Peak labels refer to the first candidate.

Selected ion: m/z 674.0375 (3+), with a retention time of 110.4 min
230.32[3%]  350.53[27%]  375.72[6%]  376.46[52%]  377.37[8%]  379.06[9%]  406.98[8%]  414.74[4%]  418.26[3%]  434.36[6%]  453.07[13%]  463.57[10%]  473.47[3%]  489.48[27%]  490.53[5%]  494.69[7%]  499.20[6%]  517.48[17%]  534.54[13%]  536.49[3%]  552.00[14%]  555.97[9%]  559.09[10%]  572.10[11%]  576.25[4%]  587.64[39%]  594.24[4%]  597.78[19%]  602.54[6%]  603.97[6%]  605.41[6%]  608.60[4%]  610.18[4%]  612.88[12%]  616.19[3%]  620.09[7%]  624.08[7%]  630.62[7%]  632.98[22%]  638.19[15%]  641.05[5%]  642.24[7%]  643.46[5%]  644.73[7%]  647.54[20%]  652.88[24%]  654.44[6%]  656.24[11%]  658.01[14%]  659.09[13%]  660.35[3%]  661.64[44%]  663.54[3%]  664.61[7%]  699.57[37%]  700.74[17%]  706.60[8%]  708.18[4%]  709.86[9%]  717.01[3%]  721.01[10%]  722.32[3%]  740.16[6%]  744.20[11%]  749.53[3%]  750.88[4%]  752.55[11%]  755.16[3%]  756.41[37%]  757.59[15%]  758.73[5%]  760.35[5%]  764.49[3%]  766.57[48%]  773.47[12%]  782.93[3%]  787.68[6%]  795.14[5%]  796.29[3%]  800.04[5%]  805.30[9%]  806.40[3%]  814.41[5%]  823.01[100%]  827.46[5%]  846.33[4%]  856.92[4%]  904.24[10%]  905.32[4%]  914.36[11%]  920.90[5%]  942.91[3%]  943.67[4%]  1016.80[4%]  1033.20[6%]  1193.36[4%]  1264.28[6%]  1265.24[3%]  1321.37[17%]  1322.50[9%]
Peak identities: y1 (376.46), y2 (489.48), y3 (602.54), y4 (699.57), y4(2+) (350.53), y5 (756.41), y5(2+) (379.06), y8(2+) (559.09), y9(2+) (608.60), b3 (605.41), b5 (805.30), b7(2+) (517.48), b9(2+) (632.98), b10(2+) (661.64), b11(2+) (709.86), b12(2+) (766.57), b13(2+) (823.01), y1 iso1 (377.37), y2 iso1 (490.53), y4 iso1 (700.74), y5 iso1 (757.59), b5 iso1 (806.40)
Top candidate: [+229.1629]-C[+57.0215]SQSLVEC[+57.0215]AGPLLK[+229.1629] (99%)
Calculated monoisotopic mass: 2019.0899 Da; Precursor mass error: +0.4 ppm; Backbone bonds with an ion: 9 of 13; Protein match: TELO2-interacting protein 1 homolog (TTI1, O43156); Taxon: Homo sapiens; Observed mass: 2019.091 Da

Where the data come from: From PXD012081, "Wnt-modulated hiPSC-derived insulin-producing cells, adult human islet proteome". Organism of origin: Homo sapiens. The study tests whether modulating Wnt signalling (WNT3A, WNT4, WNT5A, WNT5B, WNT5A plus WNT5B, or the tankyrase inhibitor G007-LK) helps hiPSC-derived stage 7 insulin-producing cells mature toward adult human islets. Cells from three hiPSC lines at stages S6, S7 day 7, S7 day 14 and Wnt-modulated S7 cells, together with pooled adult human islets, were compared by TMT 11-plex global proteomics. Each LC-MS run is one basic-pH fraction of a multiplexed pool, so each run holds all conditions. Conditions of this sample: run type: fraction series; material: hiPSC-derived pancreatic endocrine cells and adult pancreatic islets (mixed in TMT pool); extract: basic pH reversed-phase peptide fraction. Enzyme used for proteolysis: trypsin. Mass spectrometer Orbitrap Fusion, fragmentation CID. MS2 resolution: low (0.5 m/z tolerance).